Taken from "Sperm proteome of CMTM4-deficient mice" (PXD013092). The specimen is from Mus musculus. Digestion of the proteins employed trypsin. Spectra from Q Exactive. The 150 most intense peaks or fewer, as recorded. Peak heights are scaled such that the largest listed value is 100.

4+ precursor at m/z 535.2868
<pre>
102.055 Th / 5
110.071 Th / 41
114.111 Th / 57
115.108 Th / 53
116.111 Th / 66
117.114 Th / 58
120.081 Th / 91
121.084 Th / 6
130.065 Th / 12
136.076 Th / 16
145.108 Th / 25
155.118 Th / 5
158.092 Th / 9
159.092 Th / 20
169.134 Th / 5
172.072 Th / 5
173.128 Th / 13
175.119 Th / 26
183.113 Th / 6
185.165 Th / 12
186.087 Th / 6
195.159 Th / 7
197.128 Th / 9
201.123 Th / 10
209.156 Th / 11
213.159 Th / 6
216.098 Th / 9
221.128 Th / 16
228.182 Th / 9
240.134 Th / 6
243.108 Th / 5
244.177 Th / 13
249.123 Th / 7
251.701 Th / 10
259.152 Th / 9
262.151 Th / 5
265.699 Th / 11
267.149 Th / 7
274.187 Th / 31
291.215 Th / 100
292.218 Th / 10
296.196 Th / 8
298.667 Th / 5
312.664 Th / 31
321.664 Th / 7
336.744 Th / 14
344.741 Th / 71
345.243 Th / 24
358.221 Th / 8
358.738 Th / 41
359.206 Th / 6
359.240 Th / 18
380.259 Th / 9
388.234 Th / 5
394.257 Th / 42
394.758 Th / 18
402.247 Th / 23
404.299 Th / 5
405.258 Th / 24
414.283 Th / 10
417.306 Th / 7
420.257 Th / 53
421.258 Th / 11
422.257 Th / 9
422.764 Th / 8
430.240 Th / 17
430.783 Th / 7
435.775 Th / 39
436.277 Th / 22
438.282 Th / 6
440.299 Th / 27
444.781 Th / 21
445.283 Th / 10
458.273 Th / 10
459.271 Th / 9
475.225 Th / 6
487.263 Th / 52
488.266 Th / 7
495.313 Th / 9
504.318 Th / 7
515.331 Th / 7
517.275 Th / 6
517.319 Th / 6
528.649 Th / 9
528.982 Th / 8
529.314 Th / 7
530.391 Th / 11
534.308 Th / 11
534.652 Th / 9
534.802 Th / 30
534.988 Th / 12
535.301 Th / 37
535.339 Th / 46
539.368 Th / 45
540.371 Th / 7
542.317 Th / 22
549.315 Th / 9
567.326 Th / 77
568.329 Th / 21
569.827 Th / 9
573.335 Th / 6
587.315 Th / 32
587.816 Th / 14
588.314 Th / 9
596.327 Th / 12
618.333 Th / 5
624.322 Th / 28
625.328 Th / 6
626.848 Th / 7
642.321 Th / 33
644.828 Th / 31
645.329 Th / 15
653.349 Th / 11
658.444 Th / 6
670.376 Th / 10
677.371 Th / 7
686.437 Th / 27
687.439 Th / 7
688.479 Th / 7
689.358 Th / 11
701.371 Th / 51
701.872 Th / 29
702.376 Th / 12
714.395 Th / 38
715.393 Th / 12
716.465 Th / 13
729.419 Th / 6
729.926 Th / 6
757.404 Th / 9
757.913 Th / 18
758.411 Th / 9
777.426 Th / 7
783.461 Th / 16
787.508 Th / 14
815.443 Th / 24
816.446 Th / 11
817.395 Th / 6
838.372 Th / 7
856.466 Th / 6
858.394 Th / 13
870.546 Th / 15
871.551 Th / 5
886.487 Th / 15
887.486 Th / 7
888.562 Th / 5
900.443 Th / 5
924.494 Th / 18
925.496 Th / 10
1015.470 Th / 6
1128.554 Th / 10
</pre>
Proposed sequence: [iTRAQ4plex]-NVEHIIDSLRDEGIEVR
Est. probability: 99%
Modified residues: an iTRAQ 4-plex tag on the N-terminus; Molecular formula: C88[13C]3H152N27[15N]O31; Mass error: -3.2 ppm; Protein: NAD kinase 2, mitochondrial (Nadk2, Q8C5H8); Location: 109-125; Observed mass: 2137.118 Da
Peak labels: y1 (175.119); y2 (274.187); y5 (573.335); y10²⁺ (587.315); y11²⁺ (644.828); y12²⁺ (701.371); y13²⁺ (757.913); b1 (259.152); b2 (358.221); b3 (487.263); b4 (624.322); b4²⁺ (312.664); y1-NH3 (158.092); a4 (596.327); immonium E (102.055); immonium H (110.071); intact tag (145.108); reporter (114.111); reporter (115.108); reporter (116.111); reporter (117.114); b3 M+1 (488.266); y10²⁺ M+1 (587.816); y10²⁺ M+2 (588.314); b4 M+1 (625.328); y11²⁺ M+1 (645.329); y12²⁺ M+1 (701.872); y12²⁺ M+2 (702.376); y13²⁺ M+1 (758.411)